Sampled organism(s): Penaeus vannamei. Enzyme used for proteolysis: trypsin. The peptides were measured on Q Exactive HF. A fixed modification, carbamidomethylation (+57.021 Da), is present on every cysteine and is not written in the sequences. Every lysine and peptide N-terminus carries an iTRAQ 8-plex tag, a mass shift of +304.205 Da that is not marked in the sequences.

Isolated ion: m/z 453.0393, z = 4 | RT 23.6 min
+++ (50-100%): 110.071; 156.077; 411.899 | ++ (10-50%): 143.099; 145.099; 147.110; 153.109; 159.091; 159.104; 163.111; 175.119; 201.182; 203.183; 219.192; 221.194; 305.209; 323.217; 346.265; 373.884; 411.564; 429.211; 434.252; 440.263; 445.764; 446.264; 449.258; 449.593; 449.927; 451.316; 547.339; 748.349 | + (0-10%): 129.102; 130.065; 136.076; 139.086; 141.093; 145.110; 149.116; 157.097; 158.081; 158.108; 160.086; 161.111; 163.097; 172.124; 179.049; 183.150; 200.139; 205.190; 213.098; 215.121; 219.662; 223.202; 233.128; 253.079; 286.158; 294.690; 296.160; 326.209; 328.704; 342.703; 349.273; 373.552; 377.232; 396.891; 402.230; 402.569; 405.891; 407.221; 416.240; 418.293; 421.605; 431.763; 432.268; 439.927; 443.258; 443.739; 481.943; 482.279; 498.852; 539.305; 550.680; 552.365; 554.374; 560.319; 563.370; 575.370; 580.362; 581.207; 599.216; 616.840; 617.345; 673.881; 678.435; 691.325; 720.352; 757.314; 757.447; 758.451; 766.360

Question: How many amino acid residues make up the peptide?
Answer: Peptide length = 7 residues.

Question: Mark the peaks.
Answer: 110.071 -> Imm-H, 305.209 -> whole tag, 342.703 -> b3^2, 407.221 -> b4^2, 421.605 -> y5^3, 434.252 -> b1, 451.316 -> y1, 498.852 -> y3^2, 547.339 -> b2, 554.374 -> y4-H2O^2, 563.370 -> y4^2

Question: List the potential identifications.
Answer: EIHELKK
Assignment confidence: 95%

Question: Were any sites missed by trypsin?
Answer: Total missed: 1 (after K6).

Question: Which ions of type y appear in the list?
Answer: y1, y3, y4 and y5.

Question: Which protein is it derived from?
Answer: Mannose-6-phosphate isomerase (C7M84_004860, A0A3R7SV40), residues 154 to 160.

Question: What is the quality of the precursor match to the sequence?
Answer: Theory gives m/z 453.0395; the error is then -0.4 ppm.